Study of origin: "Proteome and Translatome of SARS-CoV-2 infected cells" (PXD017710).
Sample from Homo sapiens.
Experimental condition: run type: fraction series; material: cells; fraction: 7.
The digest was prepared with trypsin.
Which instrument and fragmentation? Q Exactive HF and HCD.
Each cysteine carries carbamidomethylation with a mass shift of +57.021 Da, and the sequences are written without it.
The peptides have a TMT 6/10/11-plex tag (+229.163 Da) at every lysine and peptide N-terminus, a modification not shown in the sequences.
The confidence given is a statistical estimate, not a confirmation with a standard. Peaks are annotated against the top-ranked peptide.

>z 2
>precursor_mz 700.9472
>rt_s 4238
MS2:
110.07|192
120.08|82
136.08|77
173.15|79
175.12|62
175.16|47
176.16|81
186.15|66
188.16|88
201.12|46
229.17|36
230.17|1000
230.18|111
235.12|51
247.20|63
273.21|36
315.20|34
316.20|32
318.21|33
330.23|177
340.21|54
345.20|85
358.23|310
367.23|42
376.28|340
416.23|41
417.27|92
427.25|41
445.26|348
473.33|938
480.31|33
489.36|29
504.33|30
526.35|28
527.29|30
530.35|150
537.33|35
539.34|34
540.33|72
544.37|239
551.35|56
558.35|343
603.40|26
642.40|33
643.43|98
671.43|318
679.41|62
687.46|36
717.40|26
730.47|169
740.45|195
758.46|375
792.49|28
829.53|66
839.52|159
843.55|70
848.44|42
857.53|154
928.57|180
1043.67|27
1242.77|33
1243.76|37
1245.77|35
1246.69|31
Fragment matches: y1 at 376.28; y2 at 473.33; y3 at 544.37; y4 at 643.43; y5 at 730.47; y6 at 843.55; y8 at 1043.67; b1 at 358.23; b2 at 445.26; b3 at 558.35; b4 at 671.43; b5 at 758.46; b6 at 857.53; b7 at 928.57; y3-H2O at 526.35; b2-H2O at 427.25; b3-H2O at 540.33; b5-H2O at 740.45; b6-H2O at 839.52; a1 at 330.23; a2 at 417.27; a3 at 530.35; a6 at 829.53; int SL at 201.12; cleaved tag at 230.17
Rank 1: QSLLSVAPK (99%)
Modified residues: only the fixed ones; Elemental formula: C58[13C]8H115N13[15N]2O17; Mass error: -0.4 ppm; Cleavages seen: 8 of 8; From protein: 4-aminobutyrate aminotransferase, mitochondrial (ABAT, P80404); Organism: Homo sapiens; Residues the ladder does not order: none